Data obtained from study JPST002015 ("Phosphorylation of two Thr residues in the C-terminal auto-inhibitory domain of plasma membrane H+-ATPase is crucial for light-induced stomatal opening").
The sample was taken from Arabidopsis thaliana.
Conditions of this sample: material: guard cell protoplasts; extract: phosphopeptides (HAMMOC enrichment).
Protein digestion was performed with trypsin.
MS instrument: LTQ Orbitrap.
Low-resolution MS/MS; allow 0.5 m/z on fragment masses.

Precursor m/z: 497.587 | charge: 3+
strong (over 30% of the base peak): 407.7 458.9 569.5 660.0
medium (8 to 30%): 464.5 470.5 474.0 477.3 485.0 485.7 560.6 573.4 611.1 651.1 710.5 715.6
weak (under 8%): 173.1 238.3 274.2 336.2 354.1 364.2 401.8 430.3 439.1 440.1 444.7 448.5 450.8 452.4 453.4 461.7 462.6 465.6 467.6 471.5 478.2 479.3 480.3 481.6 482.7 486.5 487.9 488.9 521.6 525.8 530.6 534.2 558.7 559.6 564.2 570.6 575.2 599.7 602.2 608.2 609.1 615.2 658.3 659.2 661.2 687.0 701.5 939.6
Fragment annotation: y10^2 569.5, y11-H3PO4^3 407.7, y11^2 660.0, y11-H3PO4^2 611.1, y11-H2O^2 651.1, y4 470.5, y12^2 710.5, b3 354.1, b2 173.1, y4 isotope 471.5, y8 939.6
Candidate sequences:
* ATT(+79.97)PTPDKEPLLK (80%)
* ATTPT(+79.97)PDKEPLLK (20%)
Precursor neutral mass: 1489.739 Da